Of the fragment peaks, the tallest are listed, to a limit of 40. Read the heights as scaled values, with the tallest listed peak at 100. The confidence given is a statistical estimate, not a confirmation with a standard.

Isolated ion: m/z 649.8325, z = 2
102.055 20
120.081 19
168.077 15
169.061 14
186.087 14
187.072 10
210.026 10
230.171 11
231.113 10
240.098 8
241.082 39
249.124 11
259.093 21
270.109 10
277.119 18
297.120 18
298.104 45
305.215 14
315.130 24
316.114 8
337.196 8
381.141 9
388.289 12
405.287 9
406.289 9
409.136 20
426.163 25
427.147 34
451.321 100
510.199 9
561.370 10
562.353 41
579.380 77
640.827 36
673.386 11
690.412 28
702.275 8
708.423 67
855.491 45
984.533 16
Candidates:
* QGEEFEQK[+304.2071]: firm
Modifications: a TMTpro tag on K8; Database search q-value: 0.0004; Organism: Mus musculus; Neutral mass: 1297.650 Da; Order not fixed by the main ion series: Q1-G2
Marked peaks:
102.055 20 imm. E
120.081 19 imm. F
168.077 15 b(2)-H2O
169.061 14 b(2)-NH3
186.087 14 b(2)
187.072 10 internal GE
210.026 10 unassigned
230.171 11 unassigned
231.113 10 unassigned
240.098 8 unassigned
241.082 39 internal EE-H2O
249.124 11 internal EF-CO
259.093 21 internal EE
270.109 10 unassigned
277.119 18 internal EF
297.120 18 b(3)-H2O
298.104 45 b(3)-NH3
305.215 14 intact tag
315.130 24 b(3)
316.114 8 internal GEE
337.196 8 unassigned
381.141 9 unassigned
388.289 12 unassigned
405.287 9 unassigned
406.289 9 unassigned
409.136 20 unassigned
426.163 25 b(4)-H2O
427.147 34 b(4)-NH3
451.321 100 y(1)
510.199 9 unassigned
561.370 10 y(2)-H2O
562.353 41 y(2)-NH3
579.380 77 y(2)
640.827 36 prec-H2O^2+
673.386 11 unassigned
690.412 28 y(3)-H2O
702.275 8 b(6)-H2O
708.423 67 y(3)
855.491 45 y(4)
984.533 16 y(5)

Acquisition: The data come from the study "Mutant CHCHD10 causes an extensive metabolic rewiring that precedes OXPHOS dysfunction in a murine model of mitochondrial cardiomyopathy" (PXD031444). The specimen is from Mus musculus. The sample: material: heart. The proteins were cleaved with trypsin. Instrument: Orbitrap Fusion Lumos, HCD.